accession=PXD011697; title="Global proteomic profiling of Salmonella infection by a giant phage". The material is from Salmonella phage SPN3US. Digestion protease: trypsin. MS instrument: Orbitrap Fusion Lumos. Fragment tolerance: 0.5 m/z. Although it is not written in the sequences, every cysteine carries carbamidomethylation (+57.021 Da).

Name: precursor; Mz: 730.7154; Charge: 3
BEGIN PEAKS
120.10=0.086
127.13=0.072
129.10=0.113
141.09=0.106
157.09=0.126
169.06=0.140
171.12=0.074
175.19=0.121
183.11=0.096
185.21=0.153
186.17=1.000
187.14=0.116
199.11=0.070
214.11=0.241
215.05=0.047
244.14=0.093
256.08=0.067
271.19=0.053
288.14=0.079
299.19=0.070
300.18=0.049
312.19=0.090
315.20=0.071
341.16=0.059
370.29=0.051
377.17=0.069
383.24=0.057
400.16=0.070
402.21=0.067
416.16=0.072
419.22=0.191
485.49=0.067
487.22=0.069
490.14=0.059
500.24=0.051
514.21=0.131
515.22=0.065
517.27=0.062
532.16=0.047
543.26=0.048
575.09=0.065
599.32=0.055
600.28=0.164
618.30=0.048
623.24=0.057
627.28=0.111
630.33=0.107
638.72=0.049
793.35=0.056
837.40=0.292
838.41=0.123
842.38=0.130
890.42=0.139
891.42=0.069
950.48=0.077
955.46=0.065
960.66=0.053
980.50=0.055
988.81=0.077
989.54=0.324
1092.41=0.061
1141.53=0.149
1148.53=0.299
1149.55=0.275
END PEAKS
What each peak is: y1 175.19, y3 377.17, y4 514.21, y5 627.28, y7 837.40, y7++ 419.22, y8 950.48, y10 1148.53, y17++ 960.66, b2 214.11, b3 271.19, y1-H2O 157.09, y2-H2O 288.14, a2 186.17, y11-NH3++ or y11-H2O++ 630.33, y7 13C 838.41, y10 13C 1149.55
Peptide call: NVGDDLNEGKPTLPLLHAMR (confidence 99%)
Formula: C94H156N28O30S; Neutral mass: 2189.124 Da; Order taken from the database: N1-V2, D4-K10, P11-T12, P14-L15, A18-M19